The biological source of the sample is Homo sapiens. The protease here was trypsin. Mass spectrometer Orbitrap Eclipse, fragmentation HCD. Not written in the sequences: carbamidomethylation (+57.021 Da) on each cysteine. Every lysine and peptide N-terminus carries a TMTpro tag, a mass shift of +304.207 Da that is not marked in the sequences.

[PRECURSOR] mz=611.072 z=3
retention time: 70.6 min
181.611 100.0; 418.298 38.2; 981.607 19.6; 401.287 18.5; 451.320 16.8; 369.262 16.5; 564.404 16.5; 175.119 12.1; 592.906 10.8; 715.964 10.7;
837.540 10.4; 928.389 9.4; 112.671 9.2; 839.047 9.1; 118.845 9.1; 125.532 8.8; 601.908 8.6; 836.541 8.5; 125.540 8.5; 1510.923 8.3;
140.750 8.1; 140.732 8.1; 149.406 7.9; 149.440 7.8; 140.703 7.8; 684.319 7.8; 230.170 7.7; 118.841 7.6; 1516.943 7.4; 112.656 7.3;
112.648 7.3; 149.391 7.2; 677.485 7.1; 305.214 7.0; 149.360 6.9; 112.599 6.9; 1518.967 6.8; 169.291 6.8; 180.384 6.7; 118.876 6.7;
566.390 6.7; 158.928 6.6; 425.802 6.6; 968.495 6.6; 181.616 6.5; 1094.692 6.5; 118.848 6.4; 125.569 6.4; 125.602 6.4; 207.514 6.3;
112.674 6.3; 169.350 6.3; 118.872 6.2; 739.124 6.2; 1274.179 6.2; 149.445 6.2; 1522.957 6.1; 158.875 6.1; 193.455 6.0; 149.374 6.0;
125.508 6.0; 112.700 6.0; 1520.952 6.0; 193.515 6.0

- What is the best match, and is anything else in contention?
  KLPAIALDLLR
Certainty: high, 98%

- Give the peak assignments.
  981.607 [y9] | 401.287 [y3] | 369.262 [b1²⁺] | 175.119 [y1] | 592.906 [b6-H2O²⁺] | 715.964 [b8²⁺] | 601.908 [b6²⁺] | 305.214 [cleaved tag] | 566.390 [b5²⁺] | 425.802 [b2²⁺] | 1094.692 [y10]